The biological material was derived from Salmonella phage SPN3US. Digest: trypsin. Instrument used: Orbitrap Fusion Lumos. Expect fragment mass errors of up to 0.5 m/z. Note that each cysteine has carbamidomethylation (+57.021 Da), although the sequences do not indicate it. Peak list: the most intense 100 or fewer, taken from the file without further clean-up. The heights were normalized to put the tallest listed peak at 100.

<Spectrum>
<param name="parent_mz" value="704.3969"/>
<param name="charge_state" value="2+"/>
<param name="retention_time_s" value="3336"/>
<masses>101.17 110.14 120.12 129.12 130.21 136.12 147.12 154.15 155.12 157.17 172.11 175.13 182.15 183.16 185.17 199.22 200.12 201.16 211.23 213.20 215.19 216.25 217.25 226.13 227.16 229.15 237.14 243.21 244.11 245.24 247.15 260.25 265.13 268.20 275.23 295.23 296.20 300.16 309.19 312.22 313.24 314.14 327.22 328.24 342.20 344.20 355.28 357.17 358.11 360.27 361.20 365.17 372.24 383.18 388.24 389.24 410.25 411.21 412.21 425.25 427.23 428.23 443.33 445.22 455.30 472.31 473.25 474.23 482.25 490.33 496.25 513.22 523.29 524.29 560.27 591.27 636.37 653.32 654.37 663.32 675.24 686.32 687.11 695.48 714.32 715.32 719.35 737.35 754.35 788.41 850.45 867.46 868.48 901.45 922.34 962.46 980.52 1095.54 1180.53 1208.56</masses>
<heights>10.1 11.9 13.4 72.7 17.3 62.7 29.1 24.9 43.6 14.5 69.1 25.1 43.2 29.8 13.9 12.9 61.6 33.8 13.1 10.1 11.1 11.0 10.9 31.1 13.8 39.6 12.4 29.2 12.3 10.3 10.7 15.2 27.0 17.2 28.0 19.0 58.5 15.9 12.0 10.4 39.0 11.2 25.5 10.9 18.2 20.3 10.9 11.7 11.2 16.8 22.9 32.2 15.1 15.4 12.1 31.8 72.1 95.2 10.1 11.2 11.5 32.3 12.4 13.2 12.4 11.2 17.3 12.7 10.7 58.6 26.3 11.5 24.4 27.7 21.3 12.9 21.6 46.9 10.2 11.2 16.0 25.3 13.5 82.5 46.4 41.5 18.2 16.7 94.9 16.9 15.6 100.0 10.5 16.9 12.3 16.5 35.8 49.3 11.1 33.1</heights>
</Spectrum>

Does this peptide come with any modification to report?
No reportable modification.

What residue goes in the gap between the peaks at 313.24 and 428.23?
Taking the difference yields 114.99, in agreement with aspartate (D), residue mass 115.03.

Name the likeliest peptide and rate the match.
  QALDILTYTNKK [0.99]

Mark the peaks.
867.46,y7+
411.21,b4-NH3+
754.35,y6+
695.48,parent-H2O++
129.12,y1-H2O+
410.25,b4-H2O+
172.11,a2+
136.12,imm Y
200.12,b2+
490.33,y4+
296.20,b3-NH3+
1095.54,y9+
653.32,y5+
182.15,b2-H2O+
313.24,b3+
980.52,y8+
1208.56,y10+
428.23,b4+
389.24,y3+
147.12,y1+
275.23,y2+
524.29,b5-NH3+
523.29,b5-H2O+
636.37,b6-H2O+
295.23,b3-H2O+
473.25,y4-NH3+
901.45,b8-NH3+
737.35,b7-H2O+ or y6-NH3+
850.45,y7-NH3+
372.24,y3-NH3+
513.22,a5+
868.48,y7+ 13C
412.21,b4-NH3+ 13C

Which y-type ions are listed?
y1, y2, y3, y4, y5, y6, y7, y8, y9 and y10.

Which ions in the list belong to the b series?
b2, b3 and b4.